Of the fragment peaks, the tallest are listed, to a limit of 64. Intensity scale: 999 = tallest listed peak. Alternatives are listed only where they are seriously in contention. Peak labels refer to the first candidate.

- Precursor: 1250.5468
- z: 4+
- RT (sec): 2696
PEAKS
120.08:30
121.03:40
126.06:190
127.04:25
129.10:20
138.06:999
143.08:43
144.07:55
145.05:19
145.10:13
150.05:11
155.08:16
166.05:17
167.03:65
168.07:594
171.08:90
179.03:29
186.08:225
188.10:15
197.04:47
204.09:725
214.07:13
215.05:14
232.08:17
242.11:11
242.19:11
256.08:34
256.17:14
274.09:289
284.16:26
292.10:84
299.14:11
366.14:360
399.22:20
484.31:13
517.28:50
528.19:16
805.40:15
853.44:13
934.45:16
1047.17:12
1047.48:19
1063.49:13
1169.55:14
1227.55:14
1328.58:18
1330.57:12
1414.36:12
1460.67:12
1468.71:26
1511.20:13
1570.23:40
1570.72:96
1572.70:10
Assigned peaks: none
ID: no confident match

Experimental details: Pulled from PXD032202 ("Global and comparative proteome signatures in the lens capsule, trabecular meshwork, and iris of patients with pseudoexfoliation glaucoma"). The origin of the sample is Homo sapiens. Label-free proteomics of human eye tissues (lens capsule, trabecular meshwork, iris) from patients with pseudoexfoliation, pseudoexfoliation glaucoma and controls. The design compares glaucoma with pseudoexfoliation and with controls to find protein markers. Tissue lysed in guanidine-HCl, reduced with TCEP, alkylated with iodoacetamide, trypsin digested, C18 cleanup; EASY-nLC 1000 nanoLC (90 min gradient) on Q Exactive, top10 HCD DDA, label-free. Experimental condition: clinical group: pseudoexfoliation glaucoma. Digestion was done with trypsin. For these measurements the instrument was Q Exactive and fragmentation was done by HCD.